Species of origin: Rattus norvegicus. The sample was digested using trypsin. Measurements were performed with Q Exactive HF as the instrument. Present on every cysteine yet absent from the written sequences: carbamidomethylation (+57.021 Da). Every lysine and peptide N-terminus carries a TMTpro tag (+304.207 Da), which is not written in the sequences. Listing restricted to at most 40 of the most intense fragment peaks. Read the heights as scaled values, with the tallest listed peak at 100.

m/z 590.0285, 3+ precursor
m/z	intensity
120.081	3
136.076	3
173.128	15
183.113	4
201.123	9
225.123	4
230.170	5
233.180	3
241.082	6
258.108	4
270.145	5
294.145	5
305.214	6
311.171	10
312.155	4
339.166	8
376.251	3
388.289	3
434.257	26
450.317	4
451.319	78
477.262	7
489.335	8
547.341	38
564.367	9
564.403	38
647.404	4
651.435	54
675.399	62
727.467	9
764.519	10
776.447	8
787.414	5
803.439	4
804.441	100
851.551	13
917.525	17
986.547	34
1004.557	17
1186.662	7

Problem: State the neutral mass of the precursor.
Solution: Applying (m/z − 1.00728) × 3 yields 1767.064 Da.

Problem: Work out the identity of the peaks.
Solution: y1 +K at 451.319, y2 +I at 564.403, y3 +S at 651.435, y4 +L at 764.519, y5 +S at 851.551, b1 +E at 434.257, b2 +L at 547.341, b3 +Q at 675.399, b4 +E at 804.441, b5 +L at 917.525, b6 +S at 1004.557, b4-NH3 at 787.414, b6-H2O at 986.547, b8-H2O at 1186.662, a3 at 647.404, a4 at 776.447, int LS-CO at 173.128, int LS-H2O at 183.113, int LS at 201.123, int QE at 258.108, cleaved tag at 305.214

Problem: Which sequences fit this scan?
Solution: {"ELQELSLSIK": 0.99}

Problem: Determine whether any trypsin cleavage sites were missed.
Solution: No, none.

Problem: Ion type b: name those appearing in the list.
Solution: b1, b2, b3, b4, b5 and b6.